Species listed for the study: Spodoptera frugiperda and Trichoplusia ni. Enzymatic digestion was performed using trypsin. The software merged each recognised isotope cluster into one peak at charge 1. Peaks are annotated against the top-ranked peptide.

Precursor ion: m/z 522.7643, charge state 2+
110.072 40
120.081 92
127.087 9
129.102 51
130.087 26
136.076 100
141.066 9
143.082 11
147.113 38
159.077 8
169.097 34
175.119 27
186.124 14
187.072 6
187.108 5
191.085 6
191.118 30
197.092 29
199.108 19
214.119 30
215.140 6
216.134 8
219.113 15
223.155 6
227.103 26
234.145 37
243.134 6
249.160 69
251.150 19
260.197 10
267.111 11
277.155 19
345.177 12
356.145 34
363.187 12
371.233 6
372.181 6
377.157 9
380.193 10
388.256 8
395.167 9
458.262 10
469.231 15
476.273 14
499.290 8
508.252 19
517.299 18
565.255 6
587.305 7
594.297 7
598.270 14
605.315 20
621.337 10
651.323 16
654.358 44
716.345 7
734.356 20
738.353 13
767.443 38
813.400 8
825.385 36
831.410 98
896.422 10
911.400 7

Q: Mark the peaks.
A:
ion	m/z
y1-18	129.102
y1-17	130.087
y1	147.113
a2	186.124
b2-17	197.092
b2	214.119
y2-18	216.134
y2	234.145
y3-18	345.177
internal PEE	356.145
y3	363.187
y4-18	458.262
internal PEEL	469.231
y4	476.273
y5-18	587.305
internal PEELE	598.270
y5	605.315
y6-18	716.345
y6	734.356
y7-18	813.400
y7	831.410

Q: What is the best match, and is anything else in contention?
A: VNPEELESK
Confidence: 0.99
Alternative assignments: none

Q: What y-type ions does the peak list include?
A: y1, y2, y3, y4, y5, y6 and y7.

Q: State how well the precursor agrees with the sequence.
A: Expected m/z 522.7640; deviation +0.5 ppm.

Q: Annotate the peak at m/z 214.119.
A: m/z 214.119 is labelled b2, which refers to the first 2 residues (VN), charge 1+.